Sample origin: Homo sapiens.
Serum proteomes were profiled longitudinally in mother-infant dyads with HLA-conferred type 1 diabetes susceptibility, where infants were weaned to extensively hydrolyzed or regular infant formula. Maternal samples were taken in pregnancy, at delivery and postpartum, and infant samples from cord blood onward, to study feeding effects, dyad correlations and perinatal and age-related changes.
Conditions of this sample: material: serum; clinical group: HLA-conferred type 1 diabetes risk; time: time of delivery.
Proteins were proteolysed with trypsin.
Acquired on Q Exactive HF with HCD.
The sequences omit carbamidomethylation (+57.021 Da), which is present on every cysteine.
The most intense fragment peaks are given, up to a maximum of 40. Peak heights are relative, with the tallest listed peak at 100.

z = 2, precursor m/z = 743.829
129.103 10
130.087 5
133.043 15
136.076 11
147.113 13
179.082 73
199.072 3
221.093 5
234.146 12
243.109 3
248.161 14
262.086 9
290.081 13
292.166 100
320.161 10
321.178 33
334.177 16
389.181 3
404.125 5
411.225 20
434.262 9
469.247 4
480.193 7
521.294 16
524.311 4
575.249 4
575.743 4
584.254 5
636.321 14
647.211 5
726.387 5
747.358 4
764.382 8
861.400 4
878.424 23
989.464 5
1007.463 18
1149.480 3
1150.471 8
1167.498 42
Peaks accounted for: 147.11 y(1) +K; 234.15 y(2) +S; 321.18 y(3) +S; 434.26 y(4) +I; 521.29 y(5) +S; 636.32 y(6) +D; 764.38 y(7) +Q; 878.42 y(8) +N; 1007.46 y(9) +E; 1167.50 y(10) +C; 584.25 y(10)++; 320.16 b(2) +(+43.01)-YI; 480.19 b(3) +C; 129.10 y(1)-H2O; 130.09 y(1)-NH3; 747.36 y(7)-NH3; 861.40 y(8)-NH3; 989.46 y(9)-H2O; 1149.48 y(10)-H2O; 1150.47 y(10)-NH3; 575.25 y(10)-H2O++; 575.74 y(10)-NH3++; 179.08 a(1); 292.17 a(2); 243.11 int NQ; 262.09 int CE-CO; 290.08 int CE; 404.13 int CEN; 133.04 imm(C(cam)); 136.08 imm(Y)
Best candidate: (+43.01)-YICENQDSISSK
Conf.: favoured
Observed mass: 1485.643 Da